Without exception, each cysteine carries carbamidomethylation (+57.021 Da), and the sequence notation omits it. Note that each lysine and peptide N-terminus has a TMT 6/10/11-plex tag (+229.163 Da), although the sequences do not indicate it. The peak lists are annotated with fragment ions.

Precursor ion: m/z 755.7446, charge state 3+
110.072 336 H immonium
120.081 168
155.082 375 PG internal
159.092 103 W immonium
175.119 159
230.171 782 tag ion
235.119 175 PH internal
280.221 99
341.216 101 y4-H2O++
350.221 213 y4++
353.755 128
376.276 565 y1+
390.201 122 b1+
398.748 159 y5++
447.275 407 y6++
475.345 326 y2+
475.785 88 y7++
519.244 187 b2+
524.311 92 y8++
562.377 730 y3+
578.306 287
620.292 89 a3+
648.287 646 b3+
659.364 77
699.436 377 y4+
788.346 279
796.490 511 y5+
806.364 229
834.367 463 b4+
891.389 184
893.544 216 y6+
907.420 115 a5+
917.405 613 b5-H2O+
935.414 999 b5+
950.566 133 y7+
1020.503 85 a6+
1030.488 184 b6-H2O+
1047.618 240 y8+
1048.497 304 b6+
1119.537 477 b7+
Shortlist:
* CEEWTIAVPGPPHSVK | very high, 99%
PTMs: only the fixed ones
Elemental formula: C97[13C]8H163N23[15N]2O28S
Precursor mass error: +4.0 ppm
From protein: Myomesin-1 (Myom1, Q62234)
Taxon: Mus musculus
Precursor neutral mass: 2264.212 Da
Order not shown by the fragments: none

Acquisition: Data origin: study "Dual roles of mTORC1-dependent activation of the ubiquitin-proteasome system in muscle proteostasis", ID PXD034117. The origin of the sample is Mus musculus. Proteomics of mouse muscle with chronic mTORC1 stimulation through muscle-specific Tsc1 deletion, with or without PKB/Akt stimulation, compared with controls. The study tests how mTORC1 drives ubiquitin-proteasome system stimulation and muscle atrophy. Sample conditions: material: skeletal muscle. The proteins underwent trypsin digestion. Instrument of acquisition: Q Exactive HF.